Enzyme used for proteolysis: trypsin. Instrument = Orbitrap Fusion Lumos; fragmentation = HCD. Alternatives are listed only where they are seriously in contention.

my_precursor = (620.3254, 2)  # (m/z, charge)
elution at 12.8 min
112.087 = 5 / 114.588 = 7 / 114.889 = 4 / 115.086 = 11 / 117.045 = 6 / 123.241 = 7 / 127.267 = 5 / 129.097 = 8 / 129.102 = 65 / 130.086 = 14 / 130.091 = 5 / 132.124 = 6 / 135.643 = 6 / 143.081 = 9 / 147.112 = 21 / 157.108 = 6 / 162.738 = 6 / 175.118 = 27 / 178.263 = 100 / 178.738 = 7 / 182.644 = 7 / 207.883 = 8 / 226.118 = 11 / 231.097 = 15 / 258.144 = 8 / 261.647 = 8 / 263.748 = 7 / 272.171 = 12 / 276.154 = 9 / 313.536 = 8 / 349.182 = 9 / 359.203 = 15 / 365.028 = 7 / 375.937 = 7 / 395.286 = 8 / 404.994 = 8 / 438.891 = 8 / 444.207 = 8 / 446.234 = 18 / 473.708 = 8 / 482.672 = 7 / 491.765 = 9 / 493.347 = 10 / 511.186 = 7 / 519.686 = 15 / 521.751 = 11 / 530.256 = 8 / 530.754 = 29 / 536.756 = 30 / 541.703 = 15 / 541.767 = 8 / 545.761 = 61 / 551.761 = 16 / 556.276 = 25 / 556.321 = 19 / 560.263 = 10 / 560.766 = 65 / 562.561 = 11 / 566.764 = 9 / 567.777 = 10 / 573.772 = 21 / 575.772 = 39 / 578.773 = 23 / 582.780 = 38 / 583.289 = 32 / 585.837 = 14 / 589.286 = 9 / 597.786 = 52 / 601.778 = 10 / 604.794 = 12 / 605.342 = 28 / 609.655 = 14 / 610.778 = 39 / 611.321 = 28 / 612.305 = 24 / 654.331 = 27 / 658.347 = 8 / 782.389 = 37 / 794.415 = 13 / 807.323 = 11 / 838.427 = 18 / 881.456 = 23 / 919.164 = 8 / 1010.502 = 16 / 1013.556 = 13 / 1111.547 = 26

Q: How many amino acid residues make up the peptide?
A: 11 residues in total.

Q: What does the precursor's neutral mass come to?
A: The neutral mass is 1238.636 Da, from (m/z − 1.00728) × 2.

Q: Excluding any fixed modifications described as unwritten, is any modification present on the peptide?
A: No, none.

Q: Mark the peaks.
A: 175.12 is y1; 359.20 is y3; 446.23 is y4; 583.29 is y5; 654.33 is y6; 782.39 is y7; 1010.50 is y9; 1111.55 is y10; 556.28 is y10++; 794.42 is b7; 157.11 is y1-H2O; 611.32 is parent-H2O++; 112.09 is Imm-R-NH3

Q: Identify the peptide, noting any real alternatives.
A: KTEVQAHSPSR
Probability: 0.99

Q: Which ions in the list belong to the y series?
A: y1, y3, y4, y5, y6, y7, y9 and y10.

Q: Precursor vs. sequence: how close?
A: The error is -0.4 ppm relative to the theoretical m/z of 620.3257.

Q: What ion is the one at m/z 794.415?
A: At m/z 794.415: b7, corresponding to the first 7 residues (KTEVQAH), charge 1+.

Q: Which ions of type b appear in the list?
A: b7.